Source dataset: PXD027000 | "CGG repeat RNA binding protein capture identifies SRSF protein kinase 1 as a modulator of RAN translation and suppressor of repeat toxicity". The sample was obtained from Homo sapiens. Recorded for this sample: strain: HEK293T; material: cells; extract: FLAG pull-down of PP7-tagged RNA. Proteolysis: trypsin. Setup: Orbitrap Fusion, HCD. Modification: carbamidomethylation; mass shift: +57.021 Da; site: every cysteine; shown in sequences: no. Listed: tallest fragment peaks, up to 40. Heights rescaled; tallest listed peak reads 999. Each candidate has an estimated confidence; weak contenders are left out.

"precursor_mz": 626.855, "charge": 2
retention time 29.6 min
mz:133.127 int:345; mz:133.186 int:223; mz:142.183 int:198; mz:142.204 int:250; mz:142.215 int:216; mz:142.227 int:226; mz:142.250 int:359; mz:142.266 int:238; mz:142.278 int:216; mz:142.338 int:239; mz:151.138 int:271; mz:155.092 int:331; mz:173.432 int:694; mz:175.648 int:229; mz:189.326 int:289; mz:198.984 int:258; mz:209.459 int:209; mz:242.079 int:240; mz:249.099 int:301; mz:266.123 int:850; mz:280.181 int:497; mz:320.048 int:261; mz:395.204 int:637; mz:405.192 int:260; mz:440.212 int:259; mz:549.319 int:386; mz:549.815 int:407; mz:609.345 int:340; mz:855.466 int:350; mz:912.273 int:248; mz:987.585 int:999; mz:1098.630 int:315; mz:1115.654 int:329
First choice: HQK[Label:2H(4)]DEAQK[Label:2H(4)]EK[Label:2H(4)]
Estimated confidence: 0.99
Other candidates: none
PTMs: a SILAC label on K3, a SILAC label on K8 and a SILAC label on K10
Elemental formula: C51H73[2H]12N17O19
Monoisotopic mass: 1251.6961 Da
Matched intensity: 41%
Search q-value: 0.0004
Protein match: MAP7 domain-containing protein 3 (MAP7D3, Q8IWC1)
Labelled peaks:
mz:133.127 int:345 = y1-H2O; mz:133.186 int:223 = ?; mz:142.183 int:198 = ?; mz:142.204 int:250 = ?; mz:142.215 int:216 = ?; mz:142.227 int:226 = ?; mz:142.250 int:359 = ?; mz:142.266 int:238 = ?; mz:142.278 int:216 = ?; mz:142.338 int:239 = ?; mz:151.138 int:271 = y1; mz:155.092 int:331 = ?; mz:173.432 int:694 = ?; mz:175.648 int:229 = ?; mz:189.326 int:289 = ?; mz:198.984 int:258 = ?; mz:209.459 int:209 = ?; mz:242.079 int:240 = ?; mz:249.099 int:301 = b2-NH3; mz:266.123 int:850 = b2; mz:280.181 int:497 = y2; mz:320.048 int:261 = ?; mz:395.204 int:637 = ?; mz:405.192 int:260 = ?; mz:440.212 int:259 = ?; mz:549.319 int:386 = y9-H2O 2+; mz:549.815 int:407 = y9-NH3 2+; mz:609.345 int:340 = ?; mz:855.466 int:350 = y7; mz:912.273 int:248 = ?; mz:987.585 int:999 = y8; mz:1098.630 int:315 = ?; mz:1115.654 int:329 = y9